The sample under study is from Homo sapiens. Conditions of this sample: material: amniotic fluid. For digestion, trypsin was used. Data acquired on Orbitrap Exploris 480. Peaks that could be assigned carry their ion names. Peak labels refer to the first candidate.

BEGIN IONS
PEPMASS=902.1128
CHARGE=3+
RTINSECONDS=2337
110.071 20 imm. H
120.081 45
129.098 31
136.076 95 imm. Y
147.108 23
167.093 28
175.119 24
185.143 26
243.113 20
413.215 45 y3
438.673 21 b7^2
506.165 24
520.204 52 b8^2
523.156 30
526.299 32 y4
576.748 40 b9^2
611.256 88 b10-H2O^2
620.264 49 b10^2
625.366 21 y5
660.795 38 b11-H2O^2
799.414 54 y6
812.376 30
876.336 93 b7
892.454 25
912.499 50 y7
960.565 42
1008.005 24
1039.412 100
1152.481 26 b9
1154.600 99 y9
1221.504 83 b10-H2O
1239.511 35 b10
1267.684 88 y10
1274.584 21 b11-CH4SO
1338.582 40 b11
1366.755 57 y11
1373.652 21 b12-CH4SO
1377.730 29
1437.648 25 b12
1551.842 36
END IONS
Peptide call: RM(ox)PC(cam)AEDYLSVVLNQLC(pam)VLHEK - 90%
Modifications: oxidation on M2, carbamidomethylation on C4 and propionamide on C17
Calculated monoisotopic mass: 2703.3183 Da
Precursor mass error: -0.6 ppm
Explained intensity: 69%
Protein match: Albumin (ALB, P02768)
Position in protein: 469-490
Observed mass: 2703.317 Da